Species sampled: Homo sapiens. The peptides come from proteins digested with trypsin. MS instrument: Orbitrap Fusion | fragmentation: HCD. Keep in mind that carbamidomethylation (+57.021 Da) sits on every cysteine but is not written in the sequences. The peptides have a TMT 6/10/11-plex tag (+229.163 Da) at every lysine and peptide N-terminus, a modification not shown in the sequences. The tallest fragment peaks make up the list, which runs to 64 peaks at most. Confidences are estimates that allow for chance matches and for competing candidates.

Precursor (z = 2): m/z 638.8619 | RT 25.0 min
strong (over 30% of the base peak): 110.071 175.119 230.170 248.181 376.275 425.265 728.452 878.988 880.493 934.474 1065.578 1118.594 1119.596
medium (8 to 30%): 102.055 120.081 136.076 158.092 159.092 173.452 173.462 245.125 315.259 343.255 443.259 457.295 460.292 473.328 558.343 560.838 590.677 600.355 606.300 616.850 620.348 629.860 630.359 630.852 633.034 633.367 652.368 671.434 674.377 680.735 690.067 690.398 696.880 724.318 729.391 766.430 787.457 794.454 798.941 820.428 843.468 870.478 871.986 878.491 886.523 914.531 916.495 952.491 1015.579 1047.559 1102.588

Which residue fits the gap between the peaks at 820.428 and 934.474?
The step is 114.046; asparagine (N) has residue mass 114.043 and matches it.

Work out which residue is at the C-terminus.
Arginine, i.e. R.

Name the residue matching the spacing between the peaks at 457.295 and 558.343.
It works out to 101.048, which fits threonine (T) (residue mass 101.048).

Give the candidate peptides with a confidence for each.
{"INTLGWTSR": "99%"}

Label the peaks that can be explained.
175.119	y1+
606.300	y5+
820.428	y7+
934.474	y8+
343.255	b1+
457.295	b2+
558.343	b3+
671.434	b4+
728.452	b5+
914.531	b6+
1015.579	b7+
158.092	y1-NH3+
245.125	y2-NH3+
315.259	a1+
629.860	precursor-H2O++
159.092	Imm-W
230.170	intact tag
630.359	precursor-H2O++ iso1

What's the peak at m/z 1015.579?
m/z 1015.579 is assigned as b7+, that is, the first 7 residues (INTLGWT), charge 1+.